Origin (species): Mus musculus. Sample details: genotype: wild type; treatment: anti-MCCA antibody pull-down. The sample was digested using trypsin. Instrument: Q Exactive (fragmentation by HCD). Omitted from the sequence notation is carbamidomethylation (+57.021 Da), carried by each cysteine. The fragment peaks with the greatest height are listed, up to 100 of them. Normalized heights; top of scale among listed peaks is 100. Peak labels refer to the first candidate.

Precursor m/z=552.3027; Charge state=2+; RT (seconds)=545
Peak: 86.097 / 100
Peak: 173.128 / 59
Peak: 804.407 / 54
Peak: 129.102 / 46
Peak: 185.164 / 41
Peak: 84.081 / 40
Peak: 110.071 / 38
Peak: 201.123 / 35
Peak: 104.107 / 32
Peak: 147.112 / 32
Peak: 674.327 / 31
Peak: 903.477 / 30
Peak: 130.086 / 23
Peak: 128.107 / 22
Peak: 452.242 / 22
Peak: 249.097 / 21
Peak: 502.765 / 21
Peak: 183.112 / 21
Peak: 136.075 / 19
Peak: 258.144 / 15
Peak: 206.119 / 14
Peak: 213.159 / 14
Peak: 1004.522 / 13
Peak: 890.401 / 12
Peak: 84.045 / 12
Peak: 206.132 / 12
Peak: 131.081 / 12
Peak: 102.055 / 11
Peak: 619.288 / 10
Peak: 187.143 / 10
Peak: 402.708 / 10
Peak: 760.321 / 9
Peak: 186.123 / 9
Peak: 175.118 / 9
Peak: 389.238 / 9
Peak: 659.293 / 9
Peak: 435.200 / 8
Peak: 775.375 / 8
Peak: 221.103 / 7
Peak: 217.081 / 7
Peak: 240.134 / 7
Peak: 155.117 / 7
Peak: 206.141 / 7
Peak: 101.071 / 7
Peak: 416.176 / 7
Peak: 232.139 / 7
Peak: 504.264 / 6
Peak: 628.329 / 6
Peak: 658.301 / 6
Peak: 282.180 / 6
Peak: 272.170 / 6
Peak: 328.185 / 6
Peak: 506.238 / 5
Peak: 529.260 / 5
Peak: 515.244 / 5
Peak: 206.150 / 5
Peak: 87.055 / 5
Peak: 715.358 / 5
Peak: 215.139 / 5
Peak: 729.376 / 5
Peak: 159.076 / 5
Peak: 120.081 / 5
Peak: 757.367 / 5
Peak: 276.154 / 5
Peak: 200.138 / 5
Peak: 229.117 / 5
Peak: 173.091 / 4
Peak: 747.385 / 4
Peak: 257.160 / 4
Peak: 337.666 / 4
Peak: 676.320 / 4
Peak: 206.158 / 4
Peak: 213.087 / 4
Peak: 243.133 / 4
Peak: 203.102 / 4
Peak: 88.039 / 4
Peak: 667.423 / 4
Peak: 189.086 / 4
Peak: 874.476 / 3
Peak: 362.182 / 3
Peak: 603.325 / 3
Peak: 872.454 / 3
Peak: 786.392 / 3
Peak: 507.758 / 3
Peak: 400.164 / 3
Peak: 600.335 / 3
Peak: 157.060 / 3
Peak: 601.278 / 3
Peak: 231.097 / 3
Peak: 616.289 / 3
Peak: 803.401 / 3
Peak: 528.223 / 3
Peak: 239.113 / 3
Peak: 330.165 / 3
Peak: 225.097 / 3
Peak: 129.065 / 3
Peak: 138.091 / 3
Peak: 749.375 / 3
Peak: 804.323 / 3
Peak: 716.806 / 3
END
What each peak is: {"84.081": "immonium K-NH3", "86.097": "immonium L/I", "88.039": "immonium D", "129.102": "y1-H2O", "130.086": "y1-NH3", "147.112": "y1", "173.128": "a2", "183.112": "b2-H2O", "186.123": "int(GK)", "201.123": "b2", "215.139": "int(IQ[Deamidated]-CO)", "229.117": "int(DI)", "243.133": "int(IQ[Deamidated])", "258.144": "y2-H2O", "276.154": "y2", "282.180": "b3-H2O", "389.238": "y3", "402.708": "y7^2+", "416.176": "int(GKDD)", "452.242": "y8^2+", "502.765": "y9^2+", "504.264": "y4", "600.335": "b6", "601.278": "y5-H2O", "619.288": "y5", "715.358": "b7", "729.376": "y6-H2O", "747.385": "y6", "786.392": "y7-H2O", "804.407": "y7", "903.477": "y8", "1004.522": "y9"}
Hits:
1) VTVGKDDIQ[Deamidated]K: 99%
Calculated monoisotopic mass: 1102.5870 Da
Cleavages seen: 9 of 9
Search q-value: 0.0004
Species: Mus musculus
Stretches of unproven order: none